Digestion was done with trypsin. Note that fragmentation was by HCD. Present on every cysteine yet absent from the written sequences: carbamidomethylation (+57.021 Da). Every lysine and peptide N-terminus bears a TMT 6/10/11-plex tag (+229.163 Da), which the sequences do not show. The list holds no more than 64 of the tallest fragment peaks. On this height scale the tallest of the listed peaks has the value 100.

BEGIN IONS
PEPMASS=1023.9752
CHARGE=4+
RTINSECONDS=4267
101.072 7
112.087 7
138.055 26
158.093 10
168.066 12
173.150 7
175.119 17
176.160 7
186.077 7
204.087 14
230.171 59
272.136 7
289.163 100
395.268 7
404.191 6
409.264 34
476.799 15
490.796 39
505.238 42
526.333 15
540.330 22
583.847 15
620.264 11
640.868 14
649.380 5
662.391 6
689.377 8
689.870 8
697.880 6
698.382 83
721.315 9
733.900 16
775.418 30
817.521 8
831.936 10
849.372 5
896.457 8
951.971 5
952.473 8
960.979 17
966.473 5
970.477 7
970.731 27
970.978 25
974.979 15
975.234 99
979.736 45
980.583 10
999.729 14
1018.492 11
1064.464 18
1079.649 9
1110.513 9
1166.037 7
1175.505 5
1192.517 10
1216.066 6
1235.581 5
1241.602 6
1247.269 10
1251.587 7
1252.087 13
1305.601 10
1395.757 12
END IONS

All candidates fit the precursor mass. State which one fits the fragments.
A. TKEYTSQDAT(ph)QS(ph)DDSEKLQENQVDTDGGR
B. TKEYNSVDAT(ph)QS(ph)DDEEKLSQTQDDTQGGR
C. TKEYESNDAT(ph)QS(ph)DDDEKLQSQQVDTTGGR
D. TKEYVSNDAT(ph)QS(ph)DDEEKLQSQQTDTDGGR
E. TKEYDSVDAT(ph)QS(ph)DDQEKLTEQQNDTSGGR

Final answer: D, TKEYVSNDAT(ph)QS(ph)DDEEKLQSQQTDTDGGR.

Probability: 0.99
Fragment ions: 175.119 -> y1, 289.163 -> y3, 404.191 -> y4, 505.238 -> y5, 620.264 -> y6, 721.315 -> y7, 849.372 -> y8, 1064.464 -> y10, 1192.517 -> y11, 1305.601 -> y12, 831.936 -> y13(2+), 896.457 -> y14(2+), 960.979 -> y15(2+), 1018.492 -> y16(2+), 817.521 -> b3, 409.264 -> b3(2+), 980.583 -> b4, 490.796 -> b4(2+), 1079.649 -> b5, 540.330 -> b5(2+), 583.847 -> b6(2+), 640.868 -> b7(2+), 1395.757 -> b8, 698.382 -> b8(2+), 733.900 -> b9(2+), 158.093 -> y1-NH3, 272.136 -> y3-NH3, 1175.505 -> y11-NH3, 951.971 -> y15-H2O(2+), 952.473 -> y15-NH3(2+), 1110.513 -> y18-H3PO4(2+), 689.377 -> b8-H2O(2+), 689.870 -> b8-NH3(2+), 775.418 -> b10-H3PO4(2+), 101.072 -> Imm-Q, 112.087 -> Imm-R-NH3, 230.171 -> intact tag